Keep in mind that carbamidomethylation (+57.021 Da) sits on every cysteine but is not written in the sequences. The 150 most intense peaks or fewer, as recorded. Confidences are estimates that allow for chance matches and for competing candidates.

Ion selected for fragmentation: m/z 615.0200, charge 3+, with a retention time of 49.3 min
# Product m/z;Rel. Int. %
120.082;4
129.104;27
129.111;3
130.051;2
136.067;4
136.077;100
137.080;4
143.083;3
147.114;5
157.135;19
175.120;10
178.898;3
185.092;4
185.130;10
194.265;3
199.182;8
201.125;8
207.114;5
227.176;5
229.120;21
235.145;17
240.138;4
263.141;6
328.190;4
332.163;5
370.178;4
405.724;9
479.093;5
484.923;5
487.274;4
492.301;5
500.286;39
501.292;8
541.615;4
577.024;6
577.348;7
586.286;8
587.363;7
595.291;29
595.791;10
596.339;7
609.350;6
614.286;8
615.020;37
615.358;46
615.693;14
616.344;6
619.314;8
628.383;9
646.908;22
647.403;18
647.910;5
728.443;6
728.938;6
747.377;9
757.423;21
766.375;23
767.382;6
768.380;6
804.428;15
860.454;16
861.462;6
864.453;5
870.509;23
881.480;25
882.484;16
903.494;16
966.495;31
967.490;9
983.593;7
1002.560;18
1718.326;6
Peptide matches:
#1 DGSKYPVLLLEKPLDR 99%
Modified residues: none | Calculated monoisotopic mass: 1842.0251 Da | Precursor mass error: +7.1 ppm | Cleavages seen: 9 of 15 | Protein match: Protocadherin gamma-B1 (PCDHGB1, Q9Y5G3) | Species: Homo sapiens | Observed mass: 1842.038 Da
Labelled peaks:
- 136.077: immonium Y
- 615.358: precursor+++ isotope
- 500.286: y4+
- 615.020: precursor+++
- 870.509: y7+
- 646.908: y11++
- 757.423: y6+
- 229.120: internal LD
- 860.454: b8+
- 615.693: precursor+++ 2nd isotope
- 175.120: y1+
- 747.377: b7+
- 628.383: y5+
- 501.292: y4+ isotope
- 199.182: internal LL-CO
- 201.125: internal LD-CO
- 983.593: y8+
- 728.938: y12++ isotope
- 728.443: y12++
- 861.462: b8+ isotope
- 609.350: precursor-NH3+++
- 492.301: y8++
- 227.176: internal LL
- 137.080: immonium Y isotope
- 370.178: b4-H2O+
- 487.274: b9++

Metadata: The sample under study is from Homo sapiens. The fragmentation method was HCD.